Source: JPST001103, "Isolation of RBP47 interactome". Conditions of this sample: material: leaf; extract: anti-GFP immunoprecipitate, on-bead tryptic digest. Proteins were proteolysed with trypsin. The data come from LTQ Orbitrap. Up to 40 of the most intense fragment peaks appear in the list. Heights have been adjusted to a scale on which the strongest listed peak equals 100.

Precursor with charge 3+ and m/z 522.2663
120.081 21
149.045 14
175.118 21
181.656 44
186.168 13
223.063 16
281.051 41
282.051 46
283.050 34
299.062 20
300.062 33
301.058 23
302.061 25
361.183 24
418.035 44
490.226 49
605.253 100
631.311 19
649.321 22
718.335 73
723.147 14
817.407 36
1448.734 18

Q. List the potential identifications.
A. LSDVSFVVLDEADR (firm)

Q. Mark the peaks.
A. {"y5": 605.253, "y6": 718.335, "y4": 490.226, "y7": 817.407, "y3": 361.183, "b6": 649.321, "Imm-F": 120.081, "y1": 175.118, "b6-H2O": 631.311}

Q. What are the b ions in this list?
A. b6.